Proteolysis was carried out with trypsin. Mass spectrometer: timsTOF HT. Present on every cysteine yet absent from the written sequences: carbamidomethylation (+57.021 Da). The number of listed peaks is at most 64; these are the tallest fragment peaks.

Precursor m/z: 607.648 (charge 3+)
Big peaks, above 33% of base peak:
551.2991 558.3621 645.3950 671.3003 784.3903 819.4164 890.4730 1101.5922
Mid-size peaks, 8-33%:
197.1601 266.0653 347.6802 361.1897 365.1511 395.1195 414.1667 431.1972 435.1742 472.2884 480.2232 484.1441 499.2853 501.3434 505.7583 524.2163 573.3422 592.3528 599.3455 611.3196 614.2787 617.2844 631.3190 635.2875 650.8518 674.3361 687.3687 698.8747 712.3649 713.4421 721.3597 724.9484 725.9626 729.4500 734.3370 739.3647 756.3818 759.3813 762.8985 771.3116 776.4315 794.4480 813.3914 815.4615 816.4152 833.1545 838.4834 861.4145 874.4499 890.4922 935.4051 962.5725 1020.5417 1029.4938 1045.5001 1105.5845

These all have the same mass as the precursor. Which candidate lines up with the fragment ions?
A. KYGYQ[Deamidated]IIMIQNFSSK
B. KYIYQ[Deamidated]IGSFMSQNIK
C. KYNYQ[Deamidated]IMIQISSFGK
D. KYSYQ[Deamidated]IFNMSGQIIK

The answer is KYSYQ[Deamidated]IFNMSGQIIK, option D. How many b and y ions match? 0 for A, 0 for B, 0 for C and 8 for D.

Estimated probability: 95%
Ion assignments: 501.3434: y4, 558.3621: y5 +G, 645.3950: y6 +S, 776.4315: y7 +M, 890.4730: y8 +N, 671.3003: b5, 784.3903: b6 +I, 1045.5001: b8 +FN, 756.3818: y13-H2O^2, 361.1897: b3-H2O, 414.1667: int(YSY)